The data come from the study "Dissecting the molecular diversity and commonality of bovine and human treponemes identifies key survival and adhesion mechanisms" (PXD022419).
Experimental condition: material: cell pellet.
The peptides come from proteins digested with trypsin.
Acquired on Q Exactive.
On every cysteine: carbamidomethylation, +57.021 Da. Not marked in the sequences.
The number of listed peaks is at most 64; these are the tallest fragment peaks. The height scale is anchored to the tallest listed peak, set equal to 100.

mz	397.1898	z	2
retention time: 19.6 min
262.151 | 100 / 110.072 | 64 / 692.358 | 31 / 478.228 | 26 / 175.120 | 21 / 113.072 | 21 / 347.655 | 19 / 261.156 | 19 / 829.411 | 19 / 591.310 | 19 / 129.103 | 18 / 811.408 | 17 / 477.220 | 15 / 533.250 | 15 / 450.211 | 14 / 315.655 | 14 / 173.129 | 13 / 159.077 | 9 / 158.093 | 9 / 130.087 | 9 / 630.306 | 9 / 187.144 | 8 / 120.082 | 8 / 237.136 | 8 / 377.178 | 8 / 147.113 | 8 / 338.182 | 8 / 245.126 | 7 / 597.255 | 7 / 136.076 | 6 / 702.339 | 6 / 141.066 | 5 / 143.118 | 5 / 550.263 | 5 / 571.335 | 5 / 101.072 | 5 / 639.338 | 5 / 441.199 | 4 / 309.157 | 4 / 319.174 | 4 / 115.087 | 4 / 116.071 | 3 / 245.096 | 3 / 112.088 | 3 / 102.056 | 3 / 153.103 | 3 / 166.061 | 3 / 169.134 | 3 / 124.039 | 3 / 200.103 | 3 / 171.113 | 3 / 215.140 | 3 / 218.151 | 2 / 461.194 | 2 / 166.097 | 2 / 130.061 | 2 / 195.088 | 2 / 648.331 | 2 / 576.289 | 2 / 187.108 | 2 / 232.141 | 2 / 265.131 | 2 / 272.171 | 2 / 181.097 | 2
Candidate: VPM(+15.99)MSGR - 90%
Modifications: oxidation on M3; Monoisotopic mass: 792.3622 Da; Bonds covered: 6 of 6; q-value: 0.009; Observed mass: 792.365 Da
Matched peaks: y1 (175.120), y2 (232.141), y3 (319.174), y4 (450.211), y5 (597.255), y6^2+ (347.655), y1-17 (158.093), y5-64 (533.250), y6-64 (630.306), y6-64^2+ (315.655), a2 (169.134), Imm-R-17 (112.088)
Further peaks fit a co-eluting peptide: GTTVHTITDSR (3+, m/z 396.54): b2 (159.077), y2 (262.151), y3 (377.178), y4 (478.228), y5 (591.310), y6 (692.358)